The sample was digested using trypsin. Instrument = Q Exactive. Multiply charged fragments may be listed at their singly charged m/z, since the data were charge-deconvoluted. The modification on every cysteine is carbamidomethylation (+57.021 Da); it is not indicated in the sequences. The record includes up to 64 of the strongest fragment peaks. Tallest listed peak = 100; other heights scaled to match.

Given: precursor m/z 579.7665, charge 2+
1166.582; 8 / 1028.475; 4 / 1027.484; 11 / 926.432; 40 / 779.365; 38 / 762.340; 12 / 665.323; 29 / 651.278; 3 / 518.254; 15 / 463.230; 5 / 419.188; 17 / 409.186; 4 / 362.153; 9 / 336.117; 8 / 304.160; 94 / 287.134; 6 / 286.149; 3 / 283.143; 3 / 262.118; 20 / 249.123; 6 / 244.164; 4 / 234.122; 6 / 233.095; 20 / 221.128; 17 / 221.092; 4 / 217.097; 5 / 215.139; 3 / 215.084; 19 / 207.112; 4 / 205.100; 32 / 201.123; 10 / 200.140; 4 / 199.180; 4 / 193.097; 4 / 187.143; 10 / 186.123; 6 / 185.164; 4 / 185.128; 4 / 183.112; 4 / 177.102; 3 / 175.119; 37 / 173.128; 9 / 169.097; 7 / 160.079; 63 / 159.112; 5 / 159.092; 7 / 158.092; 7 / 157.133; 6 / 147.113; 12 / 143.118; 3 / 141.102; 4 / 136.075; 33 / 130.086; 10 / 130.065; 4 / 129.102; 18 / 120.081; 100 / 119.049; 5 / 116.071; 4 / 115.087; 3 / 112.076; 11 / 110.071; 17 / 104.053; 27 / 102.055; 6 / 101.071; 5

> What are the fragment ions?
y1	175.119
y2	304.160
y3	419.188
y4	518.254
y5	665.323
y6	779.365
y7	926.432
y8	1027.484
b2	233.095
y1-NH3	158.092
y2-H2O	286.149
y2-NH3	287.134
y6-NH3	762.340
b2-H2O	215.084
b3-H2O	362.153
a2	205.100
internal-TF-CO	221.128
internal-FN-CO	234.122
internal-TF	249.123
internal-FN	262.118
internal-FNF	409.186
Imm-E	102.055
Imm-M	104.053
Imm-F	120.081

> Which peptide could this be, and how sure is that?
MTFNFVDER (firm)